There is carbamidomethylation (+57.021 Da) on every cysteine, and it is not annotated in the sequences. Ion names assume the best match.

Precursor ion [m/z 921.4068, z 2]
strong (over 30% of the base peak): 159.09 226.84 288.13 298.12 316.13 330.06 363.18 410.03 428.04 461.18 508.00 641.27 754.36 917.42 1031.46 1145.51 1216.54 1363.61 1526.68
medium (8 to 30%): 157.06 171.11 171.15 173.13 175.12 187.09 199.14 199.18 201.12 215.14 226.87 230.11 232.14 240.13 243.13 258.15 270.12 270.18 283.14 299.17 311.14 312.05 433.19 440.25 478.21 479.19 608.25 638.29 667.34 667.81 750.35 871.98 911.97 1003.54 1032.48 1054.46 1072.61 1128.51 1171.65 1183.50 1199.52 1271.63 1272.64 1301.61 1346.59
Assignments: 175.12 = y1 +R; 232.14 = y2 +G; 363.18 = y3 +M; 478.21 = y4 +D; 641.27 = y5 +Y; 754.36 = y6 +I; 917.42 = y7 +Y; 1031.46 = y8 +N; 1145.51 = y9 +N; 1216.54 = y10 +A; 1363.61 = y11 +F; 1526.68 = y12 +Y; 316.13 = b2 +EW; 479.19 = b3 +Y; 1199.52 = y10-NH3; 298.12 = b2-H2O; 461.18 = b3-H2O; 608.25 = b4-H2O; 1346.59 = b10-H2O; 288.13 = a2; 283.14 = int. YF-CO; 311.14 = int. YF; 159.09 = imm W
Possible peptides:
#1 EWYFANNYIYDMGR [very strong, 99%]
Theoretical neutral mass: 1840.7879 Da
Precursor error: +6.0 ppm
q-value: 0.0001
From protein: Nucleoside-specific channel-forming protein Tsx (tsx, P0A928)
Protein positions: 123-136
Protein's organism: Escherichia coli
Observed mass: 1840.799 Da
Order not fixed by the main ion series: E1-W2

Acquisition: The origin of the sample is Escherichia coli. The sample: material: cells. Protein cleavage by trypsin. Precursor fragmentation: HCD.